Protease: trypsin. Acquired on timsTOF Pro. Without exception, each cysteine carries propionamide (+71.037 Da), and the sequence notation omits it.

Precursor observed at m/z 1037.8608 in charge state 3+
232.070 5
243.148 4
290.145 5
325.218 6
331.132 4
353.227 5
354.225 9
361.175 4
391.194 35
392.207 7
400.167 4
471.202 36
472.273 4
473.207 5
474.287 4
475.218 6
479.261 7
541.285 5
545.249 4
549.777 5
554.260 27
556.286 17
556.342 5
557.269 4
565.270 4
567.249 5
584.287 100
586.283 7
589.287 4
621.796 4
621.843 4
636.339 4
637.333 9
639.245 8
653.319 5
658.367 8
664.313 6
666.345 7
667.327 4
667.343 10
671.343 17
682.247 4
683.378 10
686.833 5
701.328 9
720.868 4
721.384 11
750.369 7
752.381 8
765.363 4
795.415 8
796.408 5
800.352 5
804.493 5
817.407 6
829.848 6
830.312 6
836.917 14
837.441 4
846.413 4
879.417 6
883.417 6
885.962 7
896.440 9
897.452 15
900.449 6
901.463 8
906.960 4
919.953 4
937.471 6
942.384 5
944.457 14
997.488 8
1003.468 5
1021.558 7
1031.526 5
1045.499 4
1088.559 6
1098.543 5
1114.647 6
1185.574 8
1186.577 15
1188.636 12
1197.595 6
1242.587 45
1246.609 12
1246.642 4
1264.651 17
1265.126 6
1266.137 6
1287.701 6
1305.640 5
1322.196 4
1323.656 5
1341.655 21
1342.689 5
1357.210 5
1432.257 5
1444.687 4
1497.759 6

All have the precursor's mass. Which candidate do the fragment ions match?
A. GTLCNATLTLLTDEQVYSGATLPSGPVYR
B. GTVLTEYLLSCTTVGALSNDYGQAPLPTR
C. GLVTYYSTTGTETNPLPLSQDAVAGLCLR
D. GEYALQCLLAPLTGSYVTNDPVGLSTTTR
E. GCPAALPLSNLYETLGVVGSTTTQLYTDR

E. Matched b and y ion counts: 1 for A, 1 for B, 0 for C, 0 for D and 21 for E.

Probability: 99%
Ions assigned: 290.145 (y2) | 391.194 (y3) | 554.260 (y4) | 667.343 (y5) | 795.415 (y6) | 896.440 (y7) | 997.488 (y8) | 1098.543 (y9) | 549.777 (y9^2) | 1185.574 (y10) | 1242.587 (y11) | 621.796 (y11^2) | 1341.655 (y12) | 671.343 (y12^2) | 720.868 (y13^2) | 1497.759 (y14) | 1264.651 (y23^2) | 232.070 (b2) | 400.167 (b4) | 471.202 (b5) | 584.287 (b6) | 879.417 (y7-17) | 1323.656 (y12-18) | 1432.257 (y27-17^2)